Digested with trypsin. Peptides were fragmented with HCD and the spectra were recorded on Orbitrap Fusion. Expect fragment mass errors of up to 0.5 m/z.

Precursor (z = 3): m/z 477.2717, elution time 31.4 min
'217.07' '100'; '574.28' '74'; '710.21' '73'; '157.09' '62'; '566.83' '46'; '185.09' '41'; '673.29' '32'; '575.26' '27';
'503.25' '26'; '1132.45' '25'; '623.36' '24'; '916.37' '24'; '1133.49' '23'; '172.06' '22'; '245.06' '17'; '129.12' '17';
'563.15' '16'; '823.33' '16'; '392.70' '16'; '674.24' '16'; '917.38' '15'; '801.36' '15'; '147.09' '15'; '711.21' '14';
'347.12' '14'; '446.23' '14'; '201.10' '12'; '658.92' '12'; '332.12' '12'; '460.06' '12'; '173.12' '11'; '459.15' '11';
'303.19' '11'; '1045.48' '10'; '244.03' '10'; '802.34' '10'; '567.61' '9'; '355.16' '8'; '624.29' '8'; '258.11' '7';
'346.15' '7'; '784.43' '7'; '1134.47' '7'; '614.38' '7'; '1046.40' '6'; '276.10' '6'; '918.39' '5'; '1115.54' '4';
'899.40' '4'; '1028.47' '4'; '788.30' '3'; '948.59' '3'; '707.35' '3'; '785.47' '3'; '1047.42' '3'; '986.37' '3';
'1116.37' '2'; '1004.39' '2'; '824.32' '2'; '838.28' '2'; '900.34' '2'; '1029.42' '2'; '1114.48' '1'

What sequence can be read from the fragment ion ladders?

At charge 3+, a precursor m/z of 477.2717 gives a neutral mass of 1428.793 Da.

y-ion series, C-terminus onward, starting at 19.018 (water plus a proton):
y1 147.09: +128.07 = K/Q
y2 303.19: +156.10 = R
y4 503.25: +200.06 = a gap that fits A + E, or C + P, or L/I + S, or T + V (order open)
y5 574.28: +71.03 = A
y6 673.29: +99.01 = V
y7 801.36: +128.07 = K/Q
y8 916.37: +115.01 = D
y9 1045.48: +129.11 = E
y10 1132.45: +86.97 = S
From the final y ion to the full peptide (MH+): 297.35 = a gap that this step does not resolve

b series read N-terminus first; origin at a proton (1.007):
b2 185.09: +184.08 = a gap that fits A + L/I, or P + S (order open)
b? 1028.47: +843.38 = a gap that this step does not resolve
From the final b ion to the full peptide (MH+, water subtracted): 383.32 = a gap that this step does not resolve

Across the two ladders, b 185.09 to the complement of y 1132.45: 113.27 = L/I
Across the two ladders, b 1028.47 to the complement of y 503.25: 100.91 = T
Across the two ladders, b 1028.47 to the complement of y 303.19: 99.15 = V

Together the steps give (184.08 Da)LSED(K/Q)VATVR(K/Q), with each open stretch written as its mass. L is written for L/I.

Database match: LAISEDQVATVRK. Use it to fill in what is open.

184.08: LA, 184.121 by calculation
Whole peptide: calculated 1428.794 Da, measured 1428.793.

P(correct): 0.99
Peak labels:
| m/z | ion |
|---|---|
| 147.09 | y1 |
| 157.09 | a2 |
| 185.09 | b2 |
| 303.19 | y2 |
| 459.15 | y8++ |
| 503.25 | y4 |
| 566.83 | y10++ |
| 574.28 | y5 |
| 575.26 | y5 M+1 |
| 614.38 | y11-H2O++ |
| 623.36 | y11++ |
| 658.92 | y12++ |
| 673.29 | y6 |
| 674.24 | y6 M+1 |
| 784.43 | y7-NH3 |
| 785.47 | y7-NH3 M+1 |
| 801.36 | y7 |
| 802.34 | y7 M+1 |
| 838.28 | b8-H2O |
| 916.37 | y8 |
| 917.38 | y8 M+1 |
| 1028.47 | b10 |
| 1029.42 | b10 M+1 |
| 1045.48 | y9 |
| 1046.40 | y9 M+1 |
| 1114.48 | y10-H2O |
| 1115.54 | y10-NH3 |
| 1116.37 | y10-NH3 M+1 |
| 1132.45 | y10 |